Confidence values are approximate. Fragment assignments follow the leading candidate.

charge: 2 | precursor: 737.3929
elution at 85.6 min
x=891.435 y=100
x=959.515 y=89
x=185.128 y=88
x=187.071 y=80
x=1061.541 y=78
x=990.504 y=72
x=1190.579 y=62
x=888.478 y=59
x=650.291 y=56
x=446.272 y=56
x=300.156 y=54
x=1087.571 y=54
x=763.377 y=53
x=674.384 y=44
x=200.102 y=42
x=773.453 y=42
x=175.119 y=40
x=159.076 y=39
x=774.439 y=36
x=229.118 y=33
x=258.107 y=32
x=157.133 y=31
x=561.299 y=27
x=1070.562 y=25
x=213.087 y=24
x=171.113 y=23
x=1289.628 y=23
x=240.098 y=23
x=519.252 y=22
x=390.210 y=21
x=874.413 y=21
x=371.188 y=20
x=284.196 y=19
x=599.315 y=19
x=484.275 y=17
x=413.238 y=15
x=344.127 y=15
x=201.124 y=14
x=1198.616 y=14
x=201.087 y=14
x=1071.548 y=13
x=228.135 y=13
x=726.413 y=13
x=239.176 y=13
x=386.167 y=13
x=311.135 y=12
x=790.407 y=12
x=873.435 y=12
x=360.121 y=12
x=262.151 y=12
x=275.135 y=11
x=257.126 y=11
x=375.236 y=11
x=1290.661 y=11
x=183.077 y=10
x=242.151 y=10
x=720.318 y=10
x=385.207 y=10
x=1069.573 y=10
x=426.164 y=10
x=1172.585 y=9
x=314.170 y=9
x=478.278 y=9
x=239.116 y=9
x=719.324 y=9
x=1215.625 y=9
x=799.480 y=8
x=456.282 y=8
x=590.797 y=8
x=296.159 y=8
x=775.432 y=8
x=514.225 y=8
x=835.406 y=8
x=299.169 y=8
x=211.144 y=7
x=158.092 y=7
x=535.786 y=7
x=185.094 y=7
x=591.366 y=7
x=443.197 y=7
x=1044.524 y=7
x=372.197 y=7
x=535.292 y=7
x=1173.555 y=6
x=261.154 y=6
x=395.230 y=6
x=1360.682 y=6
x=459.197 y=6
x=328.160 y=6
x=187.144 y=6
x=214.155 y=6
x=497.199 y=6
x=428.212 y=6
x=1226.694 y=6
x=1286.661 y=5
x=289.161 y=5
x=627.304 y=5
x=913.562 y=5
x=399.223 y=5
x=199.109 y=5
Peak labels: y7 891.435; b2 185.128; y9 1061.541; y8 990.504; y10 1190.579; y5 650.291; internal AVE 300.156; y6 763.377; y1 175.119; a2 157.133; y4 519.252; y3 390.210; y7-NH3 874.413; b3 284.196; b5 484.275; b4 413.238; a5 456.282; internal AVQ 299.169; y1-NH3 158.092; y9-NH3 1044.524; y3-H2O 372.197; y10-NH3 1173.555; b4-H2O 395.230; y12 1360.682; internal EAVQ 428.212; y2 289.161; internal VEAV 399.223
Putative peptide: LAVEAVQIMETNR
Conf.: very strong
Modifications: none
Formula: C62H108N18O21S
Intensity explained: 39%
Cleavages seen: 12 of 12
Neutral mass: 1472.771 Da
Residues the ladder does not order: none

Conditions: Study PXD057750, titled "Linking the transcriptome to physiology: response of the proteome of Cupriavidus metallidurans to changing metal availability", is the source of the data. Sample from Cupriavidus metallidurans CH34. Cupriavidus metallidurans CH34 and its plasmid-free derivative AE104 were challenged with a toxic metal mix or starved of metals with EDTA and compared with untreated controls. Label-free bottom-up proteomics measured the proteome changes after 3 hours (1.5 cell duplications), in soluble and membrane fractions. Sample details: medium: Tris-buffered mineral salt medium with sodium gluconate. Proteins were cut into peptides with trypsin. Instrument = Orbitrap Exploris 480; fragmentation = HCD.